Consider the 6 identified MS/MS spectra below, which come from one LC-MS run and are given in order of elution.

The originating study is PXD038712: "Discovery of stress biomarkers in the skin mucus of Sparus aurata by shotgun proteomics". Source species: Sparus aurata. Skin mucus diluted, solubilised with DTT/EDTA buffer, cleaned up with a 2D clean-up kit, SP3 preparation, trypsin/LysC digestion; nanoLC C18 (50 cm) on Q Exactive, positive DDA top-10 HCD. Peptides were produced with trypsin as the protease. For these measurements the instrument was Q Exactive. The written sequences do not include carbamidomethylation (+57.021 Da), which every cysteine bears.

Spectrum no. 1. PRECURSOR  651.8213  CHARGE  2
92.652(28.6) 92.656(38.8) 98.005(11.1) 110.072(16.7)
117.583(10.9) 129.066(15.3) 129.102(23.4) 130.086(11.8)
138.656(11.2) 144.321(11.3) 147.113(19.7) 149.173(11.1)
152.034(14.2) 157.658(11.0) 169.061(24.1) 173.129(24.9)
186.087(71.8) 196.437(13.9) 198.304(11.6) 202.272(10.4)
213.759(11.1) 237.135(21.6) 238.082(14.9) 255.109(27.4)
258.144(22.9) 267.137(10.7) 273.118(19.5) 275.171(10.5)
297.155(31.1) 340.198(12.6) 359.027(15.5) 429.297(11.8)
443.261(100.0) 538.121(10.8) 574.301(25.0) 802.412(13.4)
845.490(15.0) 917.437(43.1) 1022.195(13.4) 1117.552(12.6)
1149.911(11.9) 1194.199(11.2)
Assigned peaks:
ion	m/z
y1	147.11
y2	275.17
y4	443.26
y5	574.30
y7	802.41
y8	917.44
y10	1117.55
b2	186.09
b3	273.12
y1-H2O	129.10
y1-NH3	130.09
y2-NH3	258.14
b2-NH3	169.06
b3-H2O	255.11
internal PAQ	297.16
Suggested sequence: GQSIDDIMPAQK (99%)

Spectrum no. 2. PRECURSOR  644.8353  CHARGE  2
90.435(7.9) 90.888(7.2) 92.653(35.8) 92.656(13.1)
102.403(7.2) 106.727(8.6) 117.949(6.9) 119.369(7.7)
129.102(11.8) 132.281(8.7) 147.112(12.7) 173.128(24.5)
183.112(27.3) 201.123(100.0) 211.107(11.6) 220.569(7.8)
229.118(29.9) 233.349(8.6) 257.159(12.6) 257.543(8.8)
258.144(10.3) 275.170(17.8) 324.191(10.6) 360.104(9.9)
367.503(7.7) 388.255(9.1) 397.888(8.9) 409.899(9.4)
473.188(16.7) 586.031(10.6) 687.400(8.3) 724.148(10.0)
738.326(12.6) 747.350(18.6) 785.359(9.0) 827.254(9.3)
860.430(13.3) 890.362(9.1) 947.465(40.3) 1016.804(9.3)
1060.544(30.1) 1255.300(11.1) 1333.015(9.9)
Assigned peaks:
ion	m/z
y1	147.11
y2	275.17
y3	388.26
y6	747.35
y7	860.43
y8	947.47
y9	1060.54
b2	229.12
y1-H2O	129.10
y2-H2O	257.16
y2-NH3	258.14
b2-H2O	211.11
b3-H2O	324.19
a2	201.12
internal DDE	360.10
internal LDDE	473.19
Suggested sequence: EVLSLDDEIQK (99%)

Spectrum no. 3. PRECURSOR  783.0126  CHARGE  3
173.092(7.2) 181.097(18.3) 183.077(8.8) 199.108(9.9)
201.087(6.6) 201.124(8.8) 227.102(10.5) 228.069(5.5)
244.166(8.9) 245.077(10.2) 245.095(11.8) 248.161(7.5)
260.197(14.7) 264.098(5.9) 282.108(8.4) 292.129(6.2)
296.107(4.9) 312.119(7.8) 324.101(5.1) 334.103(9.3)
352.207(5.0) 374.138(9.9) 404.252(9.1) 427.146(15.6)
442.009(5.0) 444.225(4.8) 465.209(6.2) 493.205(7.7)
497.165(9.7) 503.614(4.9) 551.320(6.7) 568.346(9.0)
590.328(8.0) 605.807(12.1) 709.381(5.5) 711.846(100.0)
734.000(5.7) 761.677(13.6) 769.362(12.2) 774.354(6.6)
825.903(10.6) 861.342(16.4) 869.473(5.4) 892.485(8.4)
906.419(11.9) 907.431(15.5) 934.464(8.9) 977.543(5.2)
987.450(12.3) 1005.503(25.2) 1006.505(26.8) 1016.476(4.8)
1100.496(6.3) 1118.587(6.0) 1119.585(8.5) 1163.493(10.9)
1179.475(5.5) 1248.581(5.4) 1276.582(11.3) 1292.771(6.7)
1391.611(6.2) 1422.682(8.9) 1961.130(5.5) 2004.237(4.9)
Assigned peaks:
ion	m/z
y2	260.20
y5	551.32
y7	709.38
y11++	605.81
y13	1422.68
y13++	711.85
y14++	769.36
y15++	825.90
y16++	907.43
y17++	987.45
y19++	1100.50
y19+++	734.00
b2	245.10
b3	374.14
b2-CH4SO	181.10
b7-CH4SO	861.34
parent-CH4SO+++	761.68
internal YGA	292.13
Suggested sequence: M(ox)PECYLDPDTERDASYGALK (99%)
Likely interfering peptide: EAEDIANETWGVTK [z=2] - b2 201.09, y2 248.16, y4 404.25, y5 590.33, y8 934.46, y9 1005.50, y10 1118.59

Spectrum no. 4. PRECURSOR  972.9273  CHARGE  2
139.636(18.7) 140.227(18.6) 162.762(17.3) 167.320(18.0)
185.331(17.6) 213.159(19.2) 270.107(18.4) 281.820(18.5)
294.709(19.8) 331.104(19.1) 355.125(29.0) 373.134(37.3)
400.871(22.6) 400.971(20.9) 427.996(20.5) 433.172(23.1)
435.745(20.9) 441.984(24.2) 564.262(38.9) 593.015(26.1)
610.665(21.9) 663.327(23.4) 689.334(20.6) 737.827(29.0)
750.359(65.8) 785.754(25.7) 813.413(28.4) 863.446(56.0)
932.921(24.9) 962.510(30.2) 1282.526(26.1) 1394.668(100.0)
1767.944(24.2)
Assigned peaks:
ion	m/z
y5	564.26
y6	663.33
y7	750.36
y8	863.45
y9	962.51
y13	1394.67
b12	1282.53
y13-NH3++	689.33
b4-H2O	373.13
internal VL	213.16
internal PGD	270.11
internal PGDY	433.17
Suggested sequence: DSSTCPGDYVLSVSENSK (90%)

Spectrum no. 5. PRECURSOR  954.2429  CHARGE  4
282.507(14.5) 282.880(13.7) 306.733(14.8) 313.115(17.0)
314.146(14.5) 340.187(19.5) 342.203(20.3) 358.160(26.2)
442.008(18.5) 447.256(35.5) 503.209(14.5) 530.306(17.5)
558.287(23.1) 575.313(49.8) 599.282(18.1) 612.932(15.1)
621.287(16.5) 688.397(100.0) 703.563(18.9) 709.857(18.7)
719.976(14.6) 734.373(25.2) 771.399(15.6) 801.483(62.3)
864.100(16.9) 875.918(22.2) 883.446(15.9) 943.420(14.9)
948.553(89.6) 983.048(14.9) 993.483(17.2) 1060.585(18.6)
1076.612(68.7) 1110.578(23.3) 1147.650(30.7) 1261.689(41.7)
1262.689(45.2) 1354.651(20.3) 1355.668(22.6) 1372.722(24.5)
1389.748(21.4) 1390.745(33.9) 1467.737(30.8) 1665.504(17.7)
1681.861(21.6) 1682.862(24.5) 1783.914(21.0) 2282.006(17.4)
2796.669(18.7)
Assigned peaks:
ion	m/z
y4	447.26
y5	575.31
y6	688.40
y7	801.48
y8	948.55
y9	1076.61
y10	1147.65
y11	1261.69
y12	1389.75
b3	358.16
b11++	621.29
b12	1354.65
b13	1467.74
b13++	734.37
b15	1681.86
y5-NH3	558.29
y12-NH3	1372.72
b16-NH3++	883.45
internal QNA	314.15
internal EPL	340.19
y11 isotope	1262.69
y12 isotope	1390.75
b15 isotope	1682.86
Suggested sequence: IDEPLEGSEDRIITITGTQDQIQNAQFLLQNSVK (90%)

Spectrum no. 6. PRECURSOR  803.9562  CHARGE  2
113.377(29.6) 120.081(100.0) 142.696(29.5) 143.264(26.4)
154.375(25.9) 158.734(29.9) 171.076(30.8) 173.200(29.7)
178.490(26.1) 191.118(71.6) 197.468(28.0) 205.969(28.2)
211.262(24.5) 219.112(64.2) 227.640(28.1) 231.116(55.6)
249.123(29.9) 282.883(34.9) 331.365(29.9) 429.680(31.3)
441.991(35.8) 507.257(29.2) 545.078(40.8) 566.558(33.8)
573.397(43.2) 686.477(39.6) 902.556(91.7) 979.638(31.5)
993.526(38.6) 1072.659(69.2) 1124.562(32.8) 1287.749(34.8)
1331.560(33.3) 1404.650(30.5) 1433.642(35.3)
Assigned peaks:
ion	m/z
y5	573.40
y6	686.48
y8	902.56
y10	1072.66
y12	1287.75
b2	219.11
a2	191.12
F immonium	120.08
Suggested sequence: AFTSQGLSELSLLLK (90%)